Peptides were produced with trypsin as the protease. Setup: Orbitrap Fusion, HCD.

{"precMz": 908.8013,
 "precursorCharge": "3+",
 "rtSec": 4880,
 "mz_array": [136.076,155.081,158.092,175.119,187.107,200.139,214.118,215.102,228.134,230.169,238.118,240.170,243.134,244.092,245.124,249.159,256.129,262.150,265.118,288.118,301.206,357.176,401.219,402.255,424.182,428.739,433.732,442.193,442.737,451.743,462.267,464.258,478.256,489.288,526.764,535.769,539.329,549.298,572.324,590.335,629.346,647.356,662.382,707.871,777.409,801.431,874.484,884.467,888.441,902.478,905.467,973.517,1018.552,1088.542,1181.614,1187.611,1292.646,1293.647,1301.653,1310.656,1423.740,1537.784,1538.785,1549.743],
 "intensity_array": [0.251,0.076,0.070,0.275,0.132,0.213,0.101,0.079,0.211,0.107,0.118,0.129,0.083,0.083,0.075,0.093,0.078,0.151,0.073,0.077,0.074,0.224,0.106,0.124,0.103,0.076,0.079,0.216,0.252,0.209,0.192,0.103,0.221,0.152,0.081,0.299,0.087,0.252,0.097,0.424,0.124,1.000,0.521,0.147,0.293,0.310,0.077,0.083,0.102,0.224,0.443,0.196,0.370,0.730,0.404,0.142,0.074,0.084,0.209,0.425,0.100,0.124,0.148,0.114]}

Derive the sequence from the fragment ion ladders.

Precursor m/z 908.8013 at 3+ works out to 2723.382 Da neutral mass.

y series | from C-terminus | start H2O + H+ (19.018):
y1 175.119: +156.101 = R
y2 262.150: +87.031 = S
y4 462.267: +200.117 = perhaps L/I + S, or T + V (order unknown)
y5 549.298: +87.031 = S
y6 662.382: +113.084 = L/I
y7 777.409: +115.027 = D
y8 905.467: +128.058 = Q
y9 1018.552: +113.085 = L/I
y10 1181.614: +163.062 = Y
y11 1310.656: +129.042 = E
y12 1423.740: +113.084 = L/I
y13 1537.784: +114.044 = N
Step from the final y ion to the whole peptide (MH+): 1186.61 = a gap of unknown composition

b-ion series, N-terminus onward, starting at 1.007 (a proton):
b1 301.206: +300.199 = A with the terminal +229.16
b2 402.255: +101.049 = T
b3 489.288: +87.033 = S
b4 590.335: +101.047 = T
b5 647.356: +57.021 = G
b7 801.431: +154.075 = perhaps G + P (order unknown)
b8 902.478: +101.047 = T
b9 973.517: +71.039 = A
b10 1088.542: +115.025 = D
b11 1187.611: +99.069 = V
b12 1301.653: +114.042 = N

What the steps support is [+229.1629]-ATSTG(154.075 Da)TADVNLEYLQDLS(200.117 Da)SR; they leave the rest open. L stands for leucine or isoleucine, which have the same mass.

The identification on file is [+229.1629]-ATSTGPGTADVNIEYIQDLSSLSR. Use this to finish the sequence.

154.075 = PG (calculated 154.074)
200.117 = SL (calculated 200.116)
Calculated mass 2723.382 Da; observed 2723.382 Da.

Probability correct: 99%
Assigned peaks:
ion	m/z
Imm-Y	136.076
internal-GP	155.081
y_1-NH3	158.092
y_1	175.119
internal-DV-CO	187.107
internal-NI-CO	200.139
internal-VN	214.118
internal-DV	215.102
internal-NI	228.134
cleaved tag	230.169
internal-TGP-H2O	238.118
internal-IE	243.134
internal-QD	244.092
y_2-NH3	245.124
internal-TGP	256.129
y_2	262.150
internal-TAD	288.118
b_1	301.206
internal-NIE	357.176
b_2	402.255
internal-PGTAD	442.193
y_4	462.267
b_3	489.288
y_5	549.298
b_4-H2O	572.324
b_4	590.335
b_5-H2O	629.346
b_5	647.356
y_6	662.382
y_7	777.409
b_7	801.431
a_8	874.484
b_8-H2O	884.467
y_8-NH3	888.441
b_8	902.478
y_8	905.467
b_9	973.517
y_9	1018.552
b_10	1088.542
y_10	1181.614
b_11	1187.611
y_11-H2O	1292.646
y_11-H2O isotope	1293.647
b_12	1301.653
y_11	1310.656
y_12	1423.740
y_13	1537.784
y_13 isotope	1538.785